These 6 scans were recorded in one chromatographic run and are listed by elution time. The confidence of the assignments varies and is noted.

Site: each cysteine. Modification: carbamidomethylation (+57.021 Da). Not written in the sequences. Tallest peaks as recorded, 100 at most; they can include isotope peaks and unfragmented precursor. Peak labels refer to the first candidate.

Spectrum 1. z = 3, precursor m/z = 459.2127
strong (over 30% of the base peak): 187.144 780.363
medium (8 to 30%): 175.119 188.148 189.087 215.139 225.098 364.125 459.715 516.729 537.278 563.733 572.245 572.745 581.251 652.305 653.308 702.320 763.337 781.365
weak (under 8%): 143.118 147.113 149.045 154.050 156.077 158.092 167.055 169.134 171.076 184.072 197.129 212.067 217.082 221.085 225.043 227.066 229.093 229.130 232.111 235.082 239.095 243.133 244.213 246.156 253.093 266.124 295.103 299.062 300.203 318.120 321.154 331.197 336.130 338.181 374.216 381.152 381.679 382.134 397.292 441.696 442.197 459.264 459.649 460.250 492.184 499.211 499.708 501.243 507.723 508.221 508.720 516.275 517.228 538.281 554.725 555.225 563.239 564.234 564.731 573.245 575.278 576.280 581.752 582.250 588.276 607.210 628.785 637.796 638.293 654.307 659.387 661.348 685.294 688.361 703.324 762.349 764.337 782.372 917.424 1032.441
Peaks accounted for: y1 (175.119) | y2 (246.156) | y3 (374.216) | y4 (537.278) | y5 (652.305) | y6 (780.363) | y7 (917.424) | y8 (1032.441) | y8++ (516.729) | y9++ (581.251) | y10++ (637.796) | b2 (215.139) | y1-NH3 (158.092) | y2-NH3 (229.130) | y6-H2O (762.349) | y6-NH3 (763.337) | y6-H2O++ (381.679) | y8-H2O++ (507.723) | y9-H2O++ (572.245) | y10-H2O++ (628.785) | b2-H2O (197.129) | a2 (187.144) | N[Deamidated]H-CO internal (225.098) | LE internal (243.133) | N[Deamidated]H internal (253.093) | HQ internal (266.124) | EN[Deamidated]H-H2O internal (364.125) | N[Deamidated]HQ internal (381.152) | EN[Deamidated]H internal (382.134) | a2 iso1 (188.148) | y8-H2O++ iso1 (508.221) | y8-H2O++ iso2 (508.720) | y8++ iso1 (517.228) | y4 iso1 (538.281) | y9-H2O++ iso1 (572.745) | y9-H2O++ iso2 (573.245) | y9++ iso1 (581.752) | y9++ iso2 (582.250) | y10++ iso1 (638.293) | y5 iso1 (653.308) | y5 iso2 (654.307) | y6-NH3 iso1 (764.337) | y6 iso1 (781.365) | y6 iso2 (782.372)
Peptide: TLEN[Deamidated]HQDYQAR - confident, 99%
Error: -0.1 ppm
Observed mass: 1374.616 Da

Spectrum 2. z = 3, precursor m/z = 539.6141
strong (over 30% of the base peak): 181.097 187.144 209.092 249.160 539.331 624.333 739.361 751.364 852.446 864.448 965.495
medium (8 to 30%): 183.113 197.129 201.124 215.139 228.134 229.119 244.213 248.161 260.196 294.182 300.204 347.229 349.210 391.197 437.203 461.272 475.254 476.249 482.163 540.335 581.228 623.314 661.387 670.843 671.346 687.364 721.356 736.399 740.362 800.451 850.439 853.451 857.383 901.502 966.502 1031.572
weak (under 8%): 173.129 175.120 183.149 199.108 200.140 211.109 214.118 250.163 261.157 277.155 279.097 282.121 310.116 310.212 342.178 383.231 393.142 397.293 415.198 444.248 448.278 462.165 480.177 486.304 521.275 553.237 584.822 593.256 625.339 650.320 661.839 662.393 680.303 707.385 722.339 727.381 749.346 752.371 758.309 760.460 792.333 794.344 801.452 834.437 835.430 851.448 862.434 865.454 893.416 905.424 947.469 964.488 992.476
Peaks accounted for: y2 (248.161) | y3 (349.210) | y4 (448.278) | y7 (661.387) | y8 (760.460) | y11 (1031.572) | y12++ (584.822) | y14++ (670.843) | y15++ (727.381) | b2 (277.155) | b7 (758.309) | b8 (857.383) | y14-H2O++ (661.839) | a2 (249.160) | a2 iso1 (250.163) | y7 iso1 (662.393) | y14++ iso1 (671.346)
Peptide: YIN[Deamidated]GHGDVVGGVVTTK - probable, 85%
Error: -0.1 ppm
Observed mass: 1615.820 Da

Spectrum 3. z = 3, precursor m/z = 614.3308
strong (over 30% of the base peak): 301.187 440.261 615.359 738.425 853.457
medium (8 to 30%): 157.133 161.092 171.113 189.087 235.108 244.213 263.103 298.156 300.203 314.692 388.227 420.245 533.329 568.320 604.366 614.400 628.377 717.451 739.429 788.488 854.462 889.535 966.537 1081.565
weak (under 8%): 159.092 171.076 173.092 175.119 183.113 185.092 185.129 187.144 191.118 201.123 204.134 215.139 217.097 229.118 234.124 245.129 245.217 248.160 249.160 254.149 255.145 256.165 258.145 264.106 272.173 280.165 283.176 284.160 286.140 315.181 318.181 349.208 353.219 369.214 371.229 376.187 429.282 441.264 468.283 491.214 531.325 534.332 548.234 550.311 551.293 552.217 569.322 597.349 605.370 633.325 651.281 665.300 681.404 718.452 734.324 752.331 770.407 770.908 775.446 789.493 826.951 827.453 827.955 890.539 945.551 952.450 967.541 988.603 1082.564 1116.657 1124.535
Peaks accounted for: y2 (248.160) | y3 (349.208) | y4 (420.245) | y5 (533.329) | y6 (604.366) | y7 (717.451) | y8 (788.488) | y9 (889.535) | y10 (988.603) | y12 (1116.657) | y16++ (770.407) | y17++ (826.951) | b2 (189.087) | b10 (952.450) | b12 (1124.535) | b2-H2O (171.076) | b3-H2O (284.160) | a2 (161.092) | y5 iso1 (534.332) | y6 iso1 (605.370) | y7 iso1 (718.452) | y16++ iso1 (770.908) | y8 iso1 (789.493) | y17++ iso1 (827.453) | y17++ iso2 (827.955) | y9 iso1 (890.539)
Peptide: STLN[Deamidated]GHNGAVTALAIATTK - possible, 50%; STLNGHN[Deamidated]GAVTALAIATTK - possible, 45%
Observed mass: 1839.971 Da

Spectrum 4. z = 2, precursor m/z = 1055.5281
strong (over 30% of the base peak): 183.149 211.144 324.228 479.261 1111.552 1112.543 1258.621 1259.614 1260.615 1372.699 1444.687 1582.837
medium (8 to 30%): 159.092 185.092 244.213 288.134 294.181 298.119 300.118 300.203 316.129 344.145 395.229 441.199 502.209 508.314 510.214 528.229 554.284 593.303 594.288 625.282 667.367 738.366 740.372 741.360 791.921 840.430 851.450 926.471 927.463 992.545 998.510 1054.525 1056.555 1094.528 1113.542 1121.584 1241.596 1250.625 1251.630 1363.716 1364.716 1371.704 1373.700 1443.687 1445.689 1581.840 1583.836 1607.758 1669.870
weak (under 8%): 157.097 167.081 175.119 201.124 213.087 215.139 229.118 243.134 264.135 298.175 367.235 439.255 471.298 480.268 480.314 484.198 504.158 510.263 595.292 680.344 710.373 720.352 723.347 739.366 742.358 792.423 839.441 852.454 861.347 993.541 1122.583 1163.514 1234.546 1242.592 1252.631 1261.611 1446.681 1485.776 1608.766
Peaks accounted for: y2 (294.181) | y4 (479.261) | y5 (594.288) | y6 (741.360) | y7 (840.430) | y8 (927.463) | y12 (1259.614) | y13 (1372.699) | y14 (1485.776) | y15 (1582.837) | y15++ (791.921) | y16 (1669.870) | b2 (229.118) | b3 (344.145) | b4 (441.199) | b5 (528.229) | b6 (625.282) | b7 (738.366) | b8 (851.450) | b9 (998.510) | y11-H2O (1094.528) | y12-H2O (1241.596) | b5-H2O (510.214) | b7-H2O (720.352) | a2 (201.124) | a7 (710.373) | SPL internal (298.175) | DPS internal (300.118) | PLI internal (324.228) | PSPL internal (395.229) | PLIF internal (471.298) | PSPLI internal (508.314) | y4 iso1 (480.268) | y5 iso1 (595.292) | b7 iso1 (739.366) | y6 iso1 (742.358) | y15++ iso1 (792.423) | b8 iso1 (852.454) | y12-H2O iso1 (1242.592) | y12 iso1 (1260.615) | y12 iso2 (1261.611) | y13 iso1 (1373.700) | y15 iso1 (1583.836)
Peptide: LDDPSPLIFGGASVFN[Deamidated]GQFK - likely, 65%
Observed mass: 2109.042 Da

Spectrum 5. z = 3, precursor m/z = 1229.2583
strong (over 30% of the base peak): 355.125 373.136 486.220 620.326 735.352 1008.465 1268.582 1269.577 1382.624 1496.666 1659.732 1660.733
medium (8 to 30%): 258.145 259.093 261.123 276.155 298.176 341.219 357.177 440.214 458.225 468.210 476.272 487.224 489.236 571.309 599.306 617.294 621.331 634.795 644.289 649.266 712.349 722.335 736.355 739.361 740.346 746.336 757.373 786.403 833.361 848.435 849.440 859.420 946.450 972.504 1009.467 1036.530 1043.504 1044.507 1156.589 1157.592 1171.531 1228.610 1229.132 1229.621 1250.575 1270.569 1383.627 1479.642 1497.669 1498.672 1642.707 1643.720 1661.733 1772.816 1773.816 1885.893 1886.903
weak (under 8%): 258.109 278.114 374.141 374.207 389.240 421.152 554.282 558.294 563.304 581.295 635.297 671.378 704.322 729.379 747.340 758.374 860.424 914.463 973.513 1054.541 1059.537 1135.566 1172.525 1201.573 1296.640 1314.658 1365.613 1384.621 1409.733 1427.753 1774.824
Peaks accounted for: y2 (276.155) | y3 (389.240) | y4 (476.272) | y5 (563.304) | y6 (620.326) | y7 (735.352) | y8 (848.435) | y9 (1008.465) | y10 (1171.531) | y11 (1268.582) | y11++ (634.795) | y12 (1382.624) | y13 (1496.666) | y14 (1659.732) | y15 (1772.816) | y16 (1885.893) | b2 (259.093) | b3 (373.136) | b4 (486.220) | b5 (599.306) | b7 (757.373) | b10 (1054.541) | b12 (1314.658) | b13 (1427.753) | y2-H2O (258.145) | y11-H2O (1250.575) | y13-NH3 (1479.642) | y14-NH3 (1642.707) | b3-H2O (355.125) | b4-H2O (468.210) | b5-H2O (581.295) | b7-H2O (739.361) | b7-NH3 (740.346) | b10-H2O (1036.530) | b12-H2O (1296.640) | b13-H2O (1409.733) | a4 (458.225) | a5 (571.309) | a7 (729.379) | QE internal (258.109) | PY internal (261.123) | YN internal (278.114) | PLS internal (298.176) | NLI internal (341.219) | ENL internal (357.177) | PYL internal (374.207) | PYC internal (421.152) | PYLD internal (489.236) | PLSPY internal (558.294) | PYLDQ internal (617.294) | PYCID internal (649.266) | PLSPYL internal (671.378) | PYLDQE internal (746.336) | b3 iso1 (374.141) | b4 iso1 (487.224) | y6 iso1 (621.331) | y11++ iso1 (635.297) | y7 iso1 (736.355) | PYLDQE internal iso1 (747.340) | b7 iso1 (758.374) | y8 iso1 (849.440) | y9 iso1 (1009.467) | y10 iso1 (1172.525) | y11 iso1 (1269.577) | y12 iso1 (1383.627) | y12 iso2 (1384.621) | y13 iso1 (1497.669) | y13 iso2 (1498.672) | y14-NH3 iso1 (1643.720) | y14 iso1 (1660.733) | y14 iso2 (1661.733) | y15 iso1 (1773.816) | y15 iso2 (1774.824) | y16 iso1 (1886.903)
Peptide: EENLIGTPLSPYLDQELLYNNPYCIDGSSIEK picked at isotope +1 - confident, 98%
Observed mass: 3684.753 Da (M+1 peak)

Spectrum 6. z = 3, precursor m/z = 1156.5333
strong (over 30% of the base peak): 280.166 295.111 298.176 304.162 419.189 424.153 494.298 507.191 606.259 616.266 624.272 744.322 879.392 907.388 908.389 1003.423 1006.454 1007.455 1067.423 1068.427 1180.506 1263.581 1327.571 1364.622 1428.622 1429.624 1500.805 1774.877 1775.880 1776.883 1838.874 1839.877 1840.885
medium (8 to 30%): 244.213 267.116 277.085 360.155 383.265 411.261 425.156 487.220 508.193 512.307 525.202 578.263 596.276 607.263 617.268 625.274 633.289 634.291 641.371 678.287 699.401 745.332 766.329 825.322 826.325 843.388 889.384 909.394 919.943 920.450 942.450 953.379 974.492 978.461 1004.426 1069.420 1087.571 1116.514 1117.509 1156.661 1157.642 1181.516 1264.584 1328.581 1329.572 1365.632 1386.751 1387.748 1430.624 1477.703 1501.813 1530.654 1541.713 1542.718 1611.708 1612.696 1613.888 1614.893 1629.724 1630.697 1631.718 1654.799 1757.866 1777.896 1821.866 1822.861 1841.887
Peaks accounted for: y2 (304.162) | y3 (419.189) | y5 (678.287) | y6 (825.322) | y7 (953.379) | y8 (1067.423) | y9 (1180.506) | y10 (1327.571) | y11 (1428.622) | y12 (1541.713) | y13 (1654.799) | y15 (1838.874) | y15++ (919.943) | b12 (1530.654) | b13 (1629.724) | y7-CH4SO (889.384) | y8-CH4SO (1003.423) | y9-CH4SO (1116.514) | y10-CH4SO (1263.581) | y11-CH4SO (1364.622) | y12-CH4SO (1477.703) | y15-CH4SO (1774.877) | y15-NH3 (1821.866) | b13-H2O (1611.708) | TVP-H2O internal (280.166) | TVP internal (298.176) | TVPL internal (411.261) | PSLLT internal (512.307) | y6 iso1 (826.325) | y15++ iso1 (920.450) | y8-CH4SO iso1 (1004.426) | y8 iso1 (1068.427) | y9-CH4SO iso1 (1117.509) | y9 iso1 (1181.516) | y10-CH4SO iso1 (1264.584) | y10 iso1 (1328.581) | y11-CH4SO iso1 (1365.632) | y11 iso1 (1429.624) | y11 iso2 (1430.624) | y12 iso1 (1542.718) | y15-CH4SO iso1 (1775.880) | y15-CH4SO iso2 (1776.883) | y15-CH4SO iso3 (1777.896) | y15-NH3 iso1 (1822.861) | y15 iso1 (1839.877) | y15 iso2 (1840.885) | y15 iso3 (1841.887)
Peptide: MFETVPLEM[Dioxidation]EQYVPSLLTFINQM[Oxidation]CVDER - possible, 55%; M[Dioxidation]FETVPLEMEQYVPSLLTFINQM[Oxidation]CVDER - unlikely, 30%
Observed mass: 3466.578 Da

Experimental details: Sample from Entamoeba histolytica HM-1:IMSS. The sample: strain: HM-1:IMSS; material: trophozoites; genotype: empty vector (pEhEx-HA mock); treatment: DSP crosslinking; medium: BIS medium; extract: anti-HA co-immunoprecipitation eluate. Proteolysis was carried out with trypsin. Analysis was carried out on Orbitrap Fusion Lumos.